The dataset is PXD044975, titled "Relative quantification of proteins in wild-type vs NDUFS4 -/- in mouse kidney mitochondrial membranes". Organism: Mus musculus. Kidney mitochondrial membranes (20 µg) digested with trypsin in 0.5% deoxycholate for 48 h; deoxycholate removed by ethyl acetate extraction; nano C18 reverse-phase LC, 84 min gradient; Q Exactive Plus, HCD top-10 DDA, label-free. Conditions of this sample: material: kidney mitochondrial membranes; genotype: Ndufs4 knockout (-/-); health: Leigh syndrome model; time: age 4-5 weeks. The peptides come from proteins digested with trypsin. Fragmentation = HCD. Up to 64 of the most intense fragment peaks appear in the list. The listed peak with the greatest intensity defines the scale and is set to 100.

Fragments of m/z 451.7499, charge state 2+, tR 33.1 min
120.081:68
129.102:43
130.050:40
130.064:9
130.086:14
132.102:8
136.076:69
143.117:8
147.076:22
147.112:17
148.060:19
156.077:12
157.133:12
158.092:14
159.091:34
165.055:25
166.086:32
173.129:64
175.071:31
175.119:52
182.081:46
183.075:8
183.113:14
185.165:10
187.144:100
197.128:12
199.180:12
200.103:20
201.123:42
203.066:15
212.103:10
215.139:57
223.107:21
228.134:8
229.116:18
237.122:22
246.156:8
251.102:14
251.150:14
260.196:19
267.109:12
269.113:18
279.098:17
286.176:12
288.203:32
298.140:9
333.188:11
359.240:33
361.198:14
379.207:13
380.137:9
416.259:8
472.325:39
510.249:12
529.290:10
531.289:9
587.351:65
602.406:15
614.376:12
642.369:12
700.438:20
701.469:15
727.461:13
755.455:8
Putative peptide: DSLDIIAR (99%)
Mods: none
Chemical formula: C38H67N11O14
Monoisotopic mass: 901.4869 Da
Precursor error: -1.8 ppm
Explained intensity: 19%
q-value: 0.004
Taxon: Mus musculus
Neutral mass: 901.485 Da
Specificity: one end was not made by the enzyme
Order taken from the database: D1-S2
Identified fragments: 158.092: y1-NH3, 175.071: a2, 175.119: y1, 203.066: b2, 246.156: y2, 298.140: b3-H2O, 359.240: y3, 472.325: y4, 587.351: y5, 700.438: y6